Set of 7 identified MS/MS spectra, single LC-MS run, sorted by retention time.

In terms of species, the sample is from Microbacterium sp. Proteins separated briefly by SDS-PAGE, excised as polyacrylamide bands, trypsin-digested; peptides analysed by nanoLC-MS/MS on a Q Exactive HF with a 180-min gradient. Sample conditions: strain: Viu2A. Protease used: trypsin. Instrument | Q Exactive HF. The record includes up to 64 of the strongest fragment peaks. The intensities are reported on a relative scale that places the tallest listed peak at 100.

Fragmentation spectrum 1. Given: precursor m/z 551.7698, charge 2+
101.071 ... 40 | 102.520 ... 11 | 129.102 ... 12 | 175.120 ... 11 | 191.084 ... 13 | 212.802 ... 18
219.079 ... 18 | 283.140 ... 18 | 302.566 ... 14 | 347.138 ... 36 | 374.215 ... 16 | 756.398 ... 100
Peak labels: {"175.120": "y1+ +R", "374.215": "y4+ +GAA", "756.398": "y8+", "219.079": "b2+ +M(ox)A", "347.138": "b3+ +Q", "283.140": "b3-CH4SO+", "191.084": "a2+", "101.071": "Q immonium"}
Interpretation: M(ox)AQPAVDGAAR
P(correct): 90%
Formula: C44H75N15O16S
Calculated mass: 1101.5237 Da
Precursor mass error: +1.2 ppm
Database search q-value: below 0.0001

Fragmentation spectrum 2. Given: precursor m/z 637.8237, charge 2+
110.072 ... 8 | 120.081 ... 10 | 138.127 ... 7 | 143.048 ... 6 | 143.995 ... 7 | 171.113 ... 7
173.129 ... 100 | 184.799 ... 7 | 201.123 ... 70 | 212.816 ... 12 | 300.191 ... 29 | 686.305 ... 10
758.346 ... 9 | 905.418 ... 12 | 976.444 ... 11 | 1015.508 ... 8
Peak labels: {"686.305": "y7+", "201.123": "b2+ +SI", "300.191": "b3+ +V", "173.129": "a2+", "171.113": "internal VA", "110.072": "H immonium", "120.081": "F immonium"}
Interpretation: SIVAFAAASHTEA
P(correct): 90%
Formula: C56H87N15O19
Calculated mass: 1273.6303 Da
Precursor mass error: +2.0 ppm
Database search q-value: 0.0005
Protein: Probable cytosol aminopeptidase (pepA, A0AAJ5VE59)

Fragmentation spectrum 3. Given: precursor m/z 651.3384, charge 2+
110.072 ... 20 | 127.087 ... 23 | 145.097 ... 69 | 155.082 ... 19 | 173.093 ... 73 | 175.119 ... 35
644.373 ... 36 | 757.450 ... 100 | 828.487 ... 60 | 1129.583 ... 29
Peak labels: {"175.119": "y1+ +R", "644.373": "y5+", "757.450": "y6+ +L", "828.487": "y7+ +A", "1129.583": "y10+ +DDA", "173.093": "b2+ +AT", "155.082": "b2-H2O+", "145.097": "a2+"}
Interpretation: ATDDAALQDLLR
P(correct): 90%
Formula: C54H92N16O21
Calculated mass: 1300.6623 Da
Precursor mass error: -0.0 ppm
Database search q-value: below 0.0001

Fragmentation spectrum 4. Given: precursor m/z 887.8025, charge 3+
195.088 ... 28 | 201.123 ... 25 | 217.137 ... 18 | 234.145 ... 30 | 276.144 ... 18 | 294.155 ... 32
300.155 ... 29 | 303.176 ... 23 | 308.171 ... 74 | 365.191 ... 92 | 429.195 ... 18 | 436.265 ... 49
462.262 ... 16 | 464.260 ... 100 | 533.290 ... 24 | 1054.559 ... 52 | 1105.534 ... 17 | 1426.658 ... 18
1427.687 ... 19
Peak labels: {"234.145": "y2+ +SK", "533.290": "y5+ +ADL", "308.171": "b3+ +VAH", "365.191": "b4+ +G", "464.260": "b5+ +V", "436.265": "a5+", "195.088": "internal HG", "201.123": "internal VT", "294.155": "internal HGV", "300.155": "internal EVA"}
Interpretation: VAHGVPVTVLYVGHGDDEVAIADLSK
P(correct): 90%
Formula: C119H189N31O38
Calculated mass: 2660.3810 Da
Precursor mass error: +1.8 ppm
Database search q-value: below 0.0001

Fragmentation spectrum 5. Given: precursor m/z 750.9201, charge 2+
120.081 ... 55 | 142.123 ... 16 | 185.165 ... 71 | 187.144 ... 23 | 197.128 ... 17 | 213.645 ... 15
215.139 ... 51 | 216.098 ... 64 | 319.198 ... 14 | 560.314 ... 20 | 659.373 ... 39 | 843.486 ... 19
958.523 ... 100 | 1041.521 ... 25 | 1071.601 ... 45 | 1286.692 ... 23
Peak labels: {"659.373": "y6+", "843.486": "y8+ +AI", "958.523": "y9+ +D", "1071.601": "y10+ +L", "1286.692": "y12+ +SQ", "215.139": "b2+ +LT", "197.128": "b2-H2O+", "187.144": "a2+", "216.098": "internal SQ"}
Interpretation: LTSQLDAIVDNIAK
P(correct): 90%
Formula: C65H113N17O23
Calculated mass: 1499.8195 Da
Precursor mass error: +4.1 ppm
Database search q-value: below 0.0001
Protein: Asp-tRNA(Asn)/Glu-tRNA(Gln) amidotransferase subunit GatC (gatC, A0ACD4B1B5)

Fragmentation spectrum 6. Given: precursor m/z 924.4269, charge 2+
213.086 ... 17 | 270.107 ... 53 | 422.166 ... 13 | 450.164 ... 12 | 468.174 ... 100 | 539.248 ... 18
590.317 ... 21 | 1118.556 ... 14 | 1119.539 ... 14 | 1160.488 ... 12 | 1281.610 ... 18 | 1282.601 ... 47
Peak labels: {"590.317": "y5+", "1118.556": "y9+", "1281.610": "y10+ +Y", "468.174": "b5+", "450.164": "b5-H2O+", "213.086": "internal PD", "270.107": "internal GPD"}
Interpretation: (pyro)-QSGPDVYDQWVTNEVK
P(correct): 90%
Formula: C82H118N20O29
Calculated mass: 1846.8374 Da
Precursor mass error: +1.0 ppm
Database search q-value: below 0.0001

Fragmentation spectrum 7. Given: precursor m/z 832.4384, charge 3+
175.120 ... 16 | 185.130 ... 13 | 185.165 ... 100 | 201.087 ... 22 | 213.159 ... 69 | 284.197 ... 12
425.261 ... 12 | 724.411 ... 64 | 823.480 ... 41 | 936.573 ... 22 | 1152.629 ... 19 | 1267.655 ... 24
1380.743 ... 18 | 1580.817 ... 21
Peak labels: {"175.120": "y1+ +R", "425.261": "y3+ +HL", "724.411": "y6+ +GIE", "823.480": "y7+ +V", "936.573": "y8+ +L", "1152.629": "y10+ +SE", "1267.655": "y11+ +D", "1380.743": "y12+ +I", "1580.817": "y14+ +AE", "213.159": "b2+ +VL", "284.197": "b3+ +A", "185.165": "a2+", "185.130": "internal LA", "201.087": "internal AE"}
Interpretation: VLAESGGTTVAEIDSELVGIEHLR
P(correct): 90%
Formula: C107H179N29O39
Calculated mass: 2494.2915 Da
Precursor mass error: +0.8 ppm
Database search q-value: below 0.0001
Protein: Carbonic anhydrase (NMQ05_12100, A0ACD4B2T9)